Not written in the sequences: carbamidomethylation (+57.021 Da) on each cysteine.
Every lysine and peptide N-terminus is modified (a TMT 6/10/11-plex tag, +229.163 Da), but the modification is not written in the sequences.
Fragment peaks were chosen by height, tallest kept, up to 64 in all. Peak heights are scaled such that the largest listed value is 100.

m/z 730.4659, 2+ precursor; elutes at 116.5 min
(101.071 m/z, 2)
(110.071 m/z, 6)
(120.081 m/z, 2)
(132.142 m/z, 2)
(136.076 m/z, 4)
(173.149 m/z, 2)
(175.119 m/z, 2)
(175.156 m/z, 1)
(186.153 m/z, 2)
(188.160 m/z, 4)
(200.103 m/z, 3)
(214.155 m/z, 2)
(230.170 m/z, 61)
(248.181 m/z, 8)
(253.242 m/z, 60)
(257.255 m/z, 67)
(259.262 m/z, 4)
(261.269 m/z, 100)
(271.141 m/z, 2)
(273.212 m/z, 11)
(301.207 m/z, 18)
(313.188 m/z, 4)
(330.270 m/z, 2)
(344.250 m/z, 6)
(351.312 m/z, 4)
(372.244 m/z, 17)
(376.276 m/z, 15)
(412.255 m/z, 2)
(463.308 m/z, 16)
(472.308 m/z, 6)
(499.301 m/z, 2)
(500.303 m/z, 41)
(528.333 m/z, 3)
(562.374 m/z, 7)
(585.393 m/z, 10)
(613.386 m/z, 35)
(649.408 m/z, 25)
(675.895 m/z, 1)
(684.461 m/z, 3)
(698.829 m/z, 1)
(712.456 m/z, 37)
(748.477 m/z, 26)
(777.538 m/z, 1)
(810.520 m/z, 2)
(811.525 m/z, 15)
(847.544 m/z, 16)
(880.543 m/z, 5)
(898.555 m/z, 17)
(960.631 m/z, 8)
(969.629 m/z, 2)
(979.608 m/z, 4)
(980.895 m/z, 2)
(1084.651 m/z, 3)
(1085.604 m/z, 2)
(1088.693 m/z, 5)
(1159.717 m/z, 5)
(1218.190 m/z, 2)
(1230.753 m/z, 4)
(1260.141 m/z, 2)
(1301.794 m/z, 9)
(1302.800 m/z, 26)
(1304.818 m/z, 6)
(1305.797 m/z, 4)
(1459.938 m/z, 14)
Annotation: 376.276: y1+ +K | 463.308: y2+ +S | 562.374: y3+ +V | 649.408: y4+ +S | 748.477: y5+ +V | 847.544: y6+ +V | 960.631: y7+ +L | 1088.693: y8+ +Q | 1159.717: y9+ +A | 301.207: b1+ +A | 372.244: b2+ +A | 500.303: b3+ +Q | 613.386: b4+ +L | 712.456: b5+ +V | 811.525: b6+ +V | 898.555: b7+ +S | 1084.651: b9+ +VS | 880.543: b7-H2O+ | 979.608: b8-H2O+ | 273.212: a1+ | 344.250: a2+ | 472.308: a3+ | 585.393: a4+ | 684.461: a5+ | 200.103: internal AQ | 313.188: internal AQL | 412.255: internal AQLV | 101.071: imm. Q | 230.170: intact tag
Interpretation: AAQLVVSVSK
Match probability: 99%
Mods: only the fixed ones
Molecular formula: C60[13C]8H120N14[15N]2O18
Calculated monoisotopic mass: 1458.9176 Da
Mass error: -0.2 ppm
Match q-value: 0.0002

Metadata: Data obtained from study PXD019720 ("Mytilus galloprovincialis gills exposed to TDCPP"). The sample was obtained from Mytilus galloprovincialis. The sample: run type: fraction series; material: gills; mixed conditions: control, solvent control (acetone) and TDCPP 10 µg/L at 7 and 28 days; extract: high pH reversed-phase peptide fraction; fraction: fraction 7. Proteolysis was carried out with trypsin. Which instrument? LTQ Orbitrap Elite.